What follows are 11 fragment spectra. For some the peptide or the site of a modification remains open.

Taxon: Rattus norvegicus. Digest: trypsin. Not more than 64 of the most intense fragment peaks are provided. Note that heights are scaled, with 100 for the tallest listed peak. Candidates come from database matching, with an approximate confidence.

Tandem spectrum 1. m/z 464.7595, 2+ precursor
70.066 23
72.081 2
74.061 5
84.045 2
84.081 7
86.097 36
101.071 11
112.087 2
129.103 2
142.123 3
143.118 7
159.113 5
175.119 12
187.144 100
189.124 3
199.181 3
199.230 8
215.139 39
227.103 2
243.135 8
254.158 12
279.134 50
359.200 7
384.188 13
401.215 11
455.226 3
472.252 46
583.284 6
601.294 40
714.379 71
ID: TLLEAPER, probability 0.99
Precursor error: +2.0 ppm
Assigned peaks: 70.066 is imm(P), 74.061 is a1, 84.045 is imm(E-H2O), 86.097 is imm(L/I), 112.087 is imm(R-NH3), 175.119 is y1, 187.144 is a2, 215.139 is b2, 227.103 is PE internal, 243.135 is LE internal, 384.188 is y3-NH3, 401.215 is y3, 455.226 is y4-NH3, 472.252 is y4, 583.284 is y5-H2O, 601.294 is y5, 714.379 is y6

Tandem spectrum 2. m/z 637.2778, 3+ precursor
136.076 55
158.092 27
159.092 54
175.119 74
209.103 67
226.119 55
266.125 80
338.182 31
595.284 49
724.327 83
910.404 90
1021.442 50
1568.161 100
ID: QADTQ[Deamidated]ETPQWEQEYR, probability 0.45; Q[Deamidated]ADTQETPQWEQEYR, probability 0.25; QADTQETPQ[Deamidated]WEQEYR, probability 0.15
Assigned peaks for the first candidate: 136.076 is imm(Y), 158.092 is y1-NH3, 159.092 is imm(W), 175.119 is y1, 226.119 is PQ internal, 338.182 is y2, 595.284 is y4, 724.327 is y5, 910.404 is y6, 1021.442 is y7-NH3

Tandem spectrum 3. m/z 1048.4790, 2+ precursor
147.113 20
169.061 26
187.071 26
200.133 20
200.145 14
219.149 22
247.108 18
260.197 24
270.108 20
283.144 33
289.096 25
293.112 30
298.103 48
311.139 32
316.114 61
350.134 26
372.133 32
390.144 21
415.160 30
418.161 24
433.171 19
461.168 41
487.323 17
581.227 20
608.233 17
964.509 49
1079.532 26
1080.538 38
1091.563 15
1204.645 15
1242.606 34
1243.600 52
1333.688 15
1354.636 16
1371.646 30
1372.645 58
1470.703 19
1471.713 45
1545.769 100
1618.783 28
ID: EGEYFVEYDGGN[Deamidated]TFNILK, probability 0.90
Precursor error: +0.6 ppm
Assigned peaks: 147.113 is y1, 169.061 is b2-H2O, 187.071 is b2, 260.197 is y2, 298.103 is b3-H2O, 316.114 is b3, 350.134 is GEY internal, 461.168 is b4-H2O, 487.323 is y4, 608.233 is b5-H2O, 964.509 is y9, 1079.532 is y10, 1242.606 is y11, 1371.646 is y12, 1470.703 is y13

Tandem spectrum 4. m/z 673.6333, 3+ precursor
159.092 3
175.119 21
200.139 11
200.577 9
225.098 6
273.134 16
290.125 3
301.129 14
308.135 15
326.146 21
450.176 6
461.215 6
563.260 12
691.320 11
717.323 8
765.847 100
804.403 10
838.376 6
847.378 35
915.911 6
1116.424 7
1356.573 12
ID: TSHYPYSEEVLQLC[Carbamidomethyl]DR plus a sodium ion in place of a proton (+21.982 Da), site not determined, probability 0.90
Assigned peaks: 175.119 is y1, 225.098 is SH internal, 273.134 is HY-CO internal, 301.129 is HY internal, 308.135 is b3-H2O, 326.146 is b3, 450.176 is y3, 563.260 is y4, 691.320 is y5, 717.323 is y11(2+), 765.847 is y12(2+), 804.403 is y6, 838.376 is y13-H2O(2+), 847.378 is y13(2+), 915.911 is y14(2+), 1116.424 is b9

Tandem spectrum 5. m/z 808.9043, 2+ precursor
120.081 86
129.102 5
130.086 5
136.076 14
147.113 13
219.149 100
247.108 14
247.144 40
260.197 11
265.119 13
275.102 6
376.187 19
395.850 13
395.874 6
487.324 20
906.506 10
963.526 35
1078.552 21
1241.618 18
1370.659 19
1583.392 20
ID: FVEYDGGNTFNILK, probability 0.99
Precursor error: +3.6 ppm
Assigned peaks: 120.081 is imm(F), 129.102 is y1-H2O, 130.086 is y1-NH3, 136.076 is imm(Y), 147.113 is y1, 219.149 is a2, 247.144 is b2, 260.197 is y2, 376.187 is b3, 487.324 is y4, 906.506 is y8, 963.526 is y9, 1078.552 is y10, 1241.618 is y11, 1370.659 is y12

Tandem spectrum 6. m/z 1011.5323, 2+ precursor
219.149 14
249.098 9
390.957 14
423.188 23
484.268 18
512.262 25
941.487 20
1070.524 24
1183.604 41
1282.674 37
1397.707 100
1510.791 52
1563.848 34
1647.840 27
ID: FVQHIDVLENSLGFTFR, probability 0.90
Precursor error: +6.4 ppm
Assigned peaks: 219.149 is a2, 484.268 is a4, 512.262 is b4, 941.487 is y8, 1070.524 is y9, 1183.604 is y10, 1282.674 is y11, 1397.707 is y12, 1510.791 is y13, 1647.840 is y14

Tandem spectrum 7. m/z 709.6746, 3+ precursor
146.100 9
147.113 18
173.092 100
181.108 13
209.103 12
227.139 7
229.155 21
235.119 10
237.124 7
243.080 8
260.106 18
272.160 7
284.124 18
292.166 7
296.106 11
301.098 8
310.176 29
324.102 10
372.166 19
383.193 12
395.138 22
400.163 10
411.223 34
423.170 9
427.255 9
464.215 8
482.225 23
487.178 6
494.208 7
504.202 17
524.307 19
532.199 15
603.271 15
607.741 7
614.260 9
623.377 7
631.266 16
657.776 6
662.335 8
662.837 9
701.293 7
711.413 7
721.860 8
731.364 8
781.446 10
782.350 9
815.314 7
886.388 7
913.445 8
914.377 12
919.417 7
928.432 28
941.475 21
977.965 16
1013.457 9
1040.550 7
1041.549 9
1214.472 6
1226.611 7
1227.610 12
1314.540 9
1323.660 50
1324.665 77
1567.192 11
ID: TAVC[Carbamidomethyl]YAHPGEVC[Carbamidomethyl]ASVLTYK via the M+1 peak, probability 0.99
Assigned peaks: 147.113 is y1, 173.092 is b2, 272.160 is b3, 284.124 is PGE internal, 292.166 is y2-H2O, 310.176 is y2, 372.166 is YAH internal, 383.193 is PGEV internal, 395.138 is C[Carbamidomethyl]YA internal, 411.223 is y3, 423.170 is VC[Carbamidomethyl]Y internal, 494.208 is AVC[Carbamidomethyl]Y internal, 524.307 is y4, 532.199 is C[Carbamidomethyl]YAH internal, 614.260 is PGEVC[Carbamidomethyl]A internal, 623.377 is y5, 662.335 is y12(2+), 662.837 is y12(2+) iso1, 721.860 is y13-H2O(2+), 781.446 is y7, 919.417 is y16-NH3(2+), 941.475 is y8, 1040.550 is y9, 1041.549 is y9 iso1, 1226.611 is y11, 1227.610 is y11 iso1, 1323.660 is y12, 1324.665 is y12 iso1

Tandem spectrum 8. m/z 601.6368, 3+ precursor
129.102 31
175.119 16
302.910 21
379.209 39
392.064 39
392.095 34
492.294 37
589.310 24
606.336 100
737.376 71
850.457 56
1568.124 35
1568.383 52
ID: FKDGETFQLMNLFGR, probability 0.90
Precursor error: +3.6 ppm
Assigned peaks: 175.119 is y1, 379.209 is y3, 492.294 is y4, 589.310 is y5-NH3, 606.336 is y5, 737.376 is y6, 850.457 is y7

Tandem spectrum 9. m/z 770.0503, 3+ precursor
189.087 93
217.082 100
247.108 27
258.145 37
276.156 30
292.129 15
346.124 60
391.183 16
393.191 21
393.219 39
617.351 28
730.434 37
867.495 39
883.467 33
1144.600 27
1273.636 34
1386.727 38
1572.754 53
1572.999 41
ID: SEEYQTALLENYHLILDEK, probability 0.99
Precursor error: +0.9 ppm
Assigned peaks: 189.087 is a2, 217.082 is b2, 258.145 is y2-H2O, 276.156 is y2, 292.129 is YQ internal, 346.124 is b3, 391.183 is y3, 617.351 is y5, 730.434 is y6, 867.495 is y7, 1144.600 is y9, 1273.636 is y10, 1386.727 is y11

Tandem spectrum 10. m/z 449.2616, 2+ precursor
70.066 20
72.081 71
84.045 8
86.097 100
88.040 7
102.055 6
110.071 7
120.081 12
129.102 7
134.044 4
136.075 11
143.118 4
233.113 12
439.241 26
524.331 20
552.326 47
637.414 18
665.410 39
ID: RPANILVD, probability 0.98
Precursor error: +0.8 ppm
Assigned peaks: 70.066 is imm(P), 72.081 is imm(V), 86.097 is imm(L/I), 88.040 is imm(D), 134.044 is y1, 233.113 is y2, 439.241 is b4, 524.331 is a5, 552.326 is b5, 637.414 is a6, 665.410 is b6

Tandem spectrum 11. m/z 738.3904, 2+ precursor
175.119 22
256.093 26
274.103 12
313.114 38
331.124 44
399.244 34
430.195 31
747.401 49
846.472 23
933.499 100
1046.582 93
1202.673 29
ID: [Carbamidomethyl]-DTGVISVVTSGLDR, probability 0.60; D[Carbamidomethyl]TGVISVVTSGLDR, probability 0.15
Assigned peaks for the first candidate: 175.119 is y1, 256.093 is b2-H2O, 274.103 is b2, 313.114 is b3-H2O, 331.124 is b3, 430.195 is b4, 747.401 is y7, 846.472 is y8, 933.499 is y9, 1046.582 is y10, 1202.673 is y12